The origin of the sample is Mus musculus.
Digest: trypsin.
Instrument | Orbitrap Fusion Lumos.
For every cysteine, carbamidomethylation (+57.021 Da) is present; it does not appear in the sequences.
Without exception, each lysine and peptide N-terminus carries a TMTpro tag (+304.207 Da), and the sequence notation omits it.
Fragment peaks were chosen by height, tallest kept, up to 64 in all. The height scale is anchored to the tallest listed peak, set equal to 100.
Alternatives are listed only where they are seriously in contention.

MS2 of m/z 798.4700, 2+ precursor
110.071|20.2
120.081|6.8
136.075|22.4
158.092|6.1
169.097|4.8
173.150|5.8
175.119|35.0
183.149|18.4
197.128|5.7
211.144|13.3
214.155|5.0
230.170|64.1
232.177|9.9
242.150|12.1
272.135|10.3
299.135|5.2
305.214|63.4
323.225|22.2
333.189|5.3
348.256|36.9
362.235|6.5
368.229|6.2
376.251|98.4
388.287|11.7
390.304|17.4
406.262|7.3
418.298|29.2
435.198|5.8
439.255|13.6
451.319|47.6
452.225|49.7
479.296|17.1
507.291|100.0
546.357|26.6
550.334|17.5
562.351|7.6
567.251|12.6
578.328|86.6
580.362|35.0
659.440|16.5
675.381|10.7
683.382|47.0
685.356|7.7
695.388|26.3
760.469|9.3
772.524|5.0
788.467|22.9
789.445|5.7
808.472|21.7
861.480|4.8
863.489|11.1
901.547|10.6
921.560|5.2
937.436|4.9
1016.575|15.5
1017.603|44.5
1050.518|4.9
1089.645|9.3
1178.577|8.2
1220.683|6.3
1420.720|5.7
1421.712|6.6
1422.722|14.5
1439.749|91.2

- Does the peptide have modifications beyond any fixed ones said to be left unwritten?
  No.

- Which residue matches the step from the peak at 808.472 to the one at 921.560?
  The observed gap, 113.088, agrees with the residue mass of leucine or isoleucine (L/I), 113.084.

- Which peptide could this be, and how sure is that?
  AMAPILDEK (0.99)

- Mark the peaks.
  507.291 = b2; 376.251 = b1; 578.328 = b3; 305.214 = tag ion; 451.319 = y1; 348.256 = a1; 580.362 = y2; 695.388 = y3; 788.467 = b5; 808.472 = y4; 183.149 = int PI-CO; 550.334 = a3; 479.296 = a2; 1016.575 = b7; 439.255 = int PILD; 211.144 = int PI; 675.381 = b4; 901.547 = b6; 760.469 = a5; 1089.645 = y7; 562.351 = y2-H2O; 1220.683 = y8; 921.560 = y5; 169.097 = int AP

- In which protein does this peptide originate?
  Small subunit processome component 20 homolog (Utp20, Q5XG71), residues 1616 to 1624.

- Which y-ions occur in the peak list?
  y1, y2, y3, y4, y5, y7 and y8.

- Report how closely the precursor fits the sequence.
  The computed m/z is 798.4698; the error is therefore +0.3 ppm.

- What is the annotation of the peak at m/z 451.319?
  Ion: y1. m/z: 451.319. Corresponds to the last residue (K), charge 1+.